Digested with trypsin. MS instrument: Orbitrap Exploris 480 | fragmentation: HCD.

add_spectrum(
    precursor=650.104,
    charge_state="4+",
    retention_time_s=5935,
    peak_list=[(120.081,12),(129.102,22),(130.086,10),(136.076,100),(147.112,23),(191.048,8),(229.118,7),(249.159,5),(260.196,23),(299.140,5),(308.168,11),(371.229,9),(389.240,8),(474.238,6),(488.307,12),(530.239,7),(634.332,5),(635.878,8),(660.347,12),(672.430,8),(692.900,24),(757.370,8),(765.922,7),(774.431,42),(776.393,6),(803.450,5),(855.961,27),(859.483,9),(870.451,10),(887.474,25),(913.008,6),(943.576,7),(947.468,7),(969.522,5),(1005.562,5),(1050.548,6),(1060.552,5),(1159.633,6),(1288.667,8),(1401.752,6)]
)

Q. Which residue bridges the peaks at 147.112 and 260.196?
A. The difference is 113.084, which corresponds to leucine or isoleucine (L/I), residue mass 113.084.

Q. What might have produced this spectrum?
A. (carb)-M(ox)VRTINLYYNNRTVQAIVELK
Est. probability: 85%

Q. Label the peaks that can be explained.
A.
m/z 129.102: y1-H2O
m/z 130.086: y1-NH3
m/z 136.076: imm Y
m/z 147.112: y1
m/z 191.048: b1
m/z 229.118: VE internal
m/z 260.196: y2
m/z 371.229: y3-H2O
m/z 389.240: y3
m/z 488.307: y4
m/z 530.239: b4-NH3
m/z 635.878: y11²⁺
m/z 660.347: b5
m/z 672.430: y6
m/z 692.900: y12²⁺
m/z 757.370: b6-NH3
m/z 765.922: y13-NH3²⁺
m/z 774.431: y13²⁺
m/z 855.961: y14²⁺
m/z 859.483: a7
m/z 870.451: b7-NH3
m/z 887.474: b7
m/z 969.522: y16²⁺
m/z 1050.548: b8